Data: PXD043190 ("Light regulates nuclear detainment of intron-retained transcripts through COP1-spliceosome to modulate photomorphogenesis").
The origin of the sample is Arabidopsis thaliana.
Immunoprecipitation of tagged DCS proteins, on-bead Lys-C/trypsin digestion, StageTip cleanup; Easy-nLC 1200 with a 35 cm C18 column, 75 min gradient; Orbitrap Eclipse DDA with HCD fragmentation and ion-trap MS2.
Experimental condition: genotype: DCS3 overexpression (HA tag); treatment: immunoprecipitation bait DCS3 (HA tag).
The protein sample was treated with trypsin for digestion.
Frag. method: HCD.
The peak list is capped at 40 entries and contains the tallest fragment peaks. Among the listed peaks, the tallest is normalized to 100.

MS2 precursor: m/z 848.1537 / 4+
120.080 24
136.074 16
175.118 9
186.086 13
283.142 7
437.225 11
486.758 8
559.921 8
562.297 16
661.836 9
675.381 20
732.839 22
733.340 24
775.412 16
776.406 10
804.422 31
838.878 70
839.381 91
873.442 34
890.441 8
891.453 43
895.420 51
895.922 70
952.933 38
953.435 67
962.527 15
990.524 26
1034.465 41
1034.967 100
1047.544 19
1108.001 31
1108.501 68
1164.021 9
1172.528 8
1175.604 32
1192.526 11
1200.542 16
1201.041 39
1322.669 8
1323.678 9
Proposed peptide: RLEYLESVGQFYDLPDSERSDDEINMLR
Conf.: 0.99
Competing matches: nothing close
Calculated monoisotopic mass: 3388.5881 Da | Intensity explained: 87% | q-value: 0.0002 | Organism: Arabidopsis thaliana | Residues the ladder does not order: R1-Y4, P15-D16, S17-D21, E23-L27
Fragment assignments:
F immonium: 120.08
Y immonium: 136.07
y1: 175.12
int GQ: 186.09
b7-H2O²⁺: 437.23
b8-H2O²⁺: 486.76
b4: 562.30
b11²⁺: 661.84
b5: 675.38
y12²⁺: 732.84
y12²⁺ isotope: 733.34
y6: 775.41
b6: 804.42
y14²⁺: 838.88
y14²⁺ isotope: 839.38
b7-H2O: 873.44
y7: 890.44
b7: 891.45
y15²⁺: 895.42
y15²⁺ isotope: 895.92
y16²⁺: 952.93
y16²⁺ isotope: 953.44
a8: 962.53
b8: 990.52
y17²⁺: 1034.47
b9: 1047.54
y18²⁺: 1108.00
y18²⁺ isotope: 1108.50
b10: 1175.60
y20²⁺: 1200.54
y20²⁺ isotope: 1201.04
b11: 1322.67
b11 isotope: 1323.68